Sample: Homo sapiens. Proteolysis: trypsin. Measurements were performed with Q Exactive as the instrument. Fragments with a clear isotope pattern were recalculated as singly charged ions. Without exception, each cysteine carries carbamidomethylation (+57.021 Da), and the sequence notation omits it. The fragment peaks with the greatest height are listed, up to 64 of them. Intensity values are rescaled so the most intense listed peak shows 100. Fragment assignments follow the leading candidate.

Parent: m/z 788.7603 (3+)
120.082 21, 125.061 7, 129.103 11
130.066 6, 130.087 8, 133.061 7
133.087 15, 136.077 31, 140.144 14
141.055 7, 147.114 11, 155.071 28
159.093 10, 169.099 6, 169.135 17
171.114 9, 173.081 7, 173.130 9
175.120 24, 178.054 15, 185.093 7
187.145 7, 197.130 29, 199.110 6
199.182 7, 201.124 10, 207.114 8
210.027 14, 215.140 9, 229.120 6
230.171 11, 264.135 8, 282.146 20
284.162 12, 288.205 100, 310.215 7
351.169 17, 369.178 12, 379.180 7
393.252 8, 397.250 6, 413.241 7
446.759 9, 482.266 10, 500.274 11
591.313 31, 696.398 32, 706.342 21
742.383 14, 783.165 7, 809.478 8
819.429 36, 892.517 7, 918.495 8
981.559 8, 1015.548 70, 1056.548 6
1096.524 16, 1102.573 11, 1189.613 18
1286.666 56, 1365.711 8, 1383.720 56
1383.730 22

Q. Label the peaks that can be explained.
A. 288.205: y2; 1015.548: y9; 1383.720: y13; 1286.666: y12; 819.429: y7; 696.398: b7; 591.313: y5; 197.130: int PV; 175.120: y1; 706.342: y6; 282.146: b3-H2O; 1189.613: y11; 169.135: int PV-CO; 369.178: int PPSS; 284.162: int SPV; 1102.573: y10; 500.274: b5; 201.124: int IS; 482.266: b5-H2O; 171.114: a2; 173.130: int IS-CO; 215.140: int TI; 809.478: b8; 1365.711: y13-H2O; 918.495: y8; 981.559: b10; 310.215: int PVI; 413.241: b4; 187.145: int TI-CO; 185.093: int SP; 892.517: b9-H2O; 169.099: int AP; 229.120: int LD; 397.250: int ISPV; 199.110: b2

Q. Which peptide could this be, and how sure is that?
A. TPTISPVITAPPSSPVLDTSDIR
Match confidence: confident
Also possible: none

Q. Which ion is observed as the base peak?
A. You are looking at y2 at m/z 288.205, which corresponds to the last 2 residues (IR), charge 1+.